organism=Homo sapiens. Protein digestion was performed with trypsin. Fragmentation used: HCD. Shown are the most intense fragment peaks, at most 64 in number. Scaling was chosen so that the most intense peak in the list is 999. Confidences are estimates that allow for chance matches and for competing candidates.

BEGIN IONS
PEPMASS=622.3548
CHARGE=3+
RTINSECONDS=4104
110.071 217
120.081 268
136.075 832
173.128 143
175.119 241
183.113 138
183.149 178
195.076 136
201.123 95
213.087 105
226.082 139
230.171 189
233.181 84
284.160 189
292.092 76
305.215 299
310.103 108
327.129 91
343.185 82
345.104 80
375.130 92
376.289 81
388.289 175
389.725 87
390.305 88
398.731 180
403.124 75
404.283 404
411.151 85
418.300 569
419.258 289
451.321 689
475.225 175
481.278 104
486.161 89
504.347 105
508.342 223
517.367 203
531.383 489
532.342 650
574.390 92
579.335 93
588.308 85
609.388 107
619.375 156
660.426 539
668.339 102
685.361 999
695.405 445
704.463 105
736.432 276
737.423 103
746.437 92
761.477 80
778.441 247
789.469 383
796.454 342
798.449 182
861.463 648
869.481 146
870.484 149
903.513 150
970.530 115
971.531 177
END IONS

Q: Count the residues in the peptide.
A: It has 14 residues.

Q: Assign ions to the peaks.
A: 175.119 is y1 | 475.225 is y4 | 588.308 is y5 | 685.361 is y6 | 343.185 is y6 2+ | 798.449 is y7 | 869.481 is y8 | 970.530 is y9 | 419.258 is b1 | 532.342 is b2 | 695.405 is b3 | 796.454 is b4 | 668.339 is y6-NH3 | 778.441 is b4-H2O | 504.347 is a2 | 136.075 is Imm-Y | 305.215 is cleaved tag | 870.484 is y8 M+1

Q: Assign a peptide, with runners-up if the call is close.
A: [+304.2071]-NIYTVTALPIGNER, 99%

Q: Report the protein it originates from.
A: Protein argonaute-1 (AGO1, Q9UL18), residues 97 to 110.

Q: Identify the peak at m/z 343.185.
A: Peak m/z 343.185 -> y6 2+: the last 6 residues (PIGNER), charge 2+.

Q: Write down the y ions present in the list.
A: y1, y4, y5, y6, y7, y8 and y9.

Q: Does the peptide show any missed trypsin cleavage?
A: No missed sites.